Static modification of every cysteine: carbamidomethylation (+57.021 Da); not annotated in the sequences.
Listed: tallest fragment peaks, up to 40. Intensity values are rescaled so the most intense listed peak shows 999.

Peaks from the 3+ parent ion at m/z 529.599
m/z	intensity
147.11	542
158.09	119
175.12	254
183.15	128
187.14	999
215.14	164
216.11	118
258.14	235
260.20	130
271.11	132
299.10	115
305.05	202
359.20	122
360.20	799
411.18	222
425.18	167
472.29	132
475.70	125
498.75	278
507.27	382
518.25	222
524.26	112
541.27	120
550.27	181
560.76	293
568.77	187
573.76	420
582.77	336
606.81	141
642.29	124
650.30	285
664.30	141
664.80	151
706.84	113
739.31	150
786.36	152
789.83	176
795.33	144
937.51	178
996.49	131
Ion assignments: 147.11 y1 +K, 260.20 y2 +L, 550.27 y9^2, 606.81 y10^2 +L, 541.27 y9-18^2
Leading candidate: NPYLPPETITYLK plus a calcium ion in place of two protons (+37.947 Da), site not determined
Confidence in the match: 0.40

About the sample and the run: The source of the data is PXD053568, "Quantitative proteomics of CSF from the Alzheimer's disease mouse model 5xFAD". Sample source (organism): Mus musculus. Sample conditions: material: cerebrospinal fluid. Proteins were digested with trypsin. The peptide ions were fragmented by HCD; the mass spectrometer was Q Exactive HF.